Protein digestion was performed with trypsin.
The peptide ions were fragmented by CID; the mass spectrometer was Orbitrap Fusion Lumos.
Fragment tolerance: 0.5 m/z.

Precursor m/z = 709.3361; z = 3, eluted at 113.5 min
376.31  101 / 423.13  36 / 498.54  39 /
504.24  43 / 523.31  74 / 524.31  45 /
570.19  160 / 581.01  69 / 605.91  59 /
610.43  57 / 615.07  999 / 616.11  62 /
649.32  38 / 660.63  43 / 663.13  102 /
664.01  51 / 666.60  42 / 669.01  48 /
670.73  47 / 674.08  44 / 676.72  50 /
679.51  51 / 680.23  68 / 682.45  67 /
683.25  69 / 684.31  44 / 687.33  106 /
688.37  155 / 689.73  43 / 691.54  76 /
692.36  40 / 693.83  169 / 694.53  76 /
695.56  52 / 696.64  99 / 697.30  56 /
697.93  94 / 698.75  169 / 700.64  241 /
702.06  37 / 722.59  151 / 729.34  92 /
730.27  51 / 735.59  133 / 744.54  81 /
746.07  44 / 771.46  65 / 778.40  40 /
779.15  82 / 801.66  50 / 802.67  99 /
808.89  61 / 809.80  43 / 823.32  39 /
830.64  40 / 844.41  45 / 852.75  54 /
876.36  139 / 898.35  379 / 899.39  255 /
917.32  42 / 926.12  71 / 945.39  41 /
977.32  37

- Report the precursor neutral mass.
  Evaluating 3 × (m/z − 1.00728) gives 2124.986 Da.

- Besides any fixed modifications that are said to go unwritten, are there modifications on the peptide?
  Yes, it has a TMT 6/10/11-plex tag on the N-terminus, oxidation on M10 and oxidation on M13.

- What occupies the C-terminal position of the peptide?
  R, arginine.

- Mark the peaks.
  423.13 y3; 570.19 y4; 615.07 y9 2+; 683.25 y5; 687.33 y10-H2O 2+; 696.64 y10 2+; 722.59 b10 2+; 779.15 b11 2+; 898.35 b6; 945.39 y7

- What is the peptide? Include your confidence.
  [TMT6plex]-VFDSGYPWDM[Oxidation]IFM[Oxidation]TR (prob. 99%)

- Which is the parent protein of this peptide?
  Flavin-containing monooxygenase 1 (Fmo1, P50285), residues 224 to 238.

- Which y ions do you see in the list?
  y3, y4, y5, y7, y9 and y10.

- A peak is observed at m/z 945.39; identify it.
  Ion y7 is the peak at m/z 945.39: the last 7 residues (DMIFMTR), charge 1+.